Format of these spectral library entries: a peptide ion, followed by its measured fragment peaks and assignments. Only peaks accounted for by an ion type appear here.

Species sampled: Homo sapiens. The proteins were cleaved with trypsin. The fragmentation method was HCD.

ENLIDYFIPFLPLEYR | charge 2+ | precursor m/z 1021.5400
<pre>
(120.081,20) F immonium
(136.076,27) Y immonium
(175.119,6) y1
(200.139,18) internal NL-CO
(211.145,5) internal IP
(226.083,6) b2-H2O
(228.133,7) internal NL
(244.093,24) b2
(245.130,4) internal PF
(338.182,5) y2
(339.164,5) b3-H2O
(340.187,4) internal PLE
(357.177,22) b3
(452.250,5) b4-H2O
(677.361,8) y5
(1008.501,4) b8
(1034.565,100) y8
(1147.644,23) y9
(1294.706,21) y10
(1457.792,8) y11
(1572.808,18) y12
(1685.902,5) y13
</pre>
ID confidence: high, 99%